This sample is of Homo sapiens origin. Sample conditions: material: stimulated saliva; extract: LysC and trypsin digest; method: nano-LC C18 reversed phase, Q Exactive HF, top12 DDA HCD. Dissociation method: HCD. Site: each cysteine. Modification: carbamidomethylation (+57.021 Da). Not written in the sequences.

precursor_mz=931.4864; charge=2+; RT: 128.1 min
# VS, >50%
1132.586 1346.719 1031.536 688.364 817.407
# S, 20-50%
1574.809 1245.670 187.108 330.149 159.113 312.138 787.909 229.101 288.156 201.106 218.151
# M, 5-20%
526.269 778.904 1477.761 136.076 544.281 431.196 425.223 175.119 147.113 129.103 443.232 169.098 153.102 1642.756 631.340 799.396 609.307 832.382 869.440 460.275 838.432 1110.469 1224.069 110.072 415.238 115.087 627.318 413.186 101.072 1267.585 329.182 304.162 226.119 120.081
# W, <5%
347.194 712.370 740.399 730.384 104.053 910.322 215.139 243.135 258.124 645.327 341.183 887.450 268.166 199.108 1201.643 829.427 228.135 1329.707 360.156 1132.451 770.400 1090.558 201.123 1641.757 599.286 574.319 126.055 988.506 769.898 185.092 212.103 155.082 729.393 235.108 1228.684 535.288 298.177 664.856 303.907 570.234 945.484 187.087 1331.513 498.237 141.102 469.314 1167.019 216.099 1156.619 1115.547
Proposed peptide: SVTPMTLTTLEGGNLEAK
Reliability: 99%
Modified residues: none
Theoretical neutral mass: 1860.9503 Da
Backbone bonds with an ion: 15 of 17
Protein match: Lipocalin-1 (LCN1, P31025)
Neutral mass: 1860.958 Da
Residues the ladder does not order: S1-V2, T9-L10
Peak labels: {"1132.586": "y11", "1346.719": "y13", "1031.536": "y10", "688.364": "y7", "817.407": "y8", "1574.809": "y15", "1245.670": "y12", "187.108": "b2", "330.149": "internal TPM", "159.113": "a2", "312.138": "internal TPM-H2O", "787.909": "y15^2+", "229.101": "internal PM", "288.156": "b3", "201.106": "internal PM-CO", "218.151": "y2", "778.904": "y15-H2O^2+", "1477.761": "y14", "544.281": "internal PMTLT", "431.196": "internal TPMT", "147.113": "y1", "129.103": "y1-H2O", "443.232": "internal PMTL", "169.098": "b2-H2O", "631.340": "y6", "799.396": "y8-H2O", "460.275": "y4", "838.432": "y16^2+", "329.182": "y3-H2O", "347.194": "y3", "712.370": "b7-H2O", "730.384": "b7", "104.053": "imm(M)", "215.139": "internal TL", "243.135": "internal LE", "645.327": "internal PMTLTT", "199.108": "internal TP", "829.427": "y16-H2O^2+", "228.135": "internal NL", "201.123": "y2-NH3", "599.286": "b6-H2O", "574.319": "y5", "298.177": "internal VTP", "664.856": "y13-H2O^2+", "498.237": "b5-H2O"}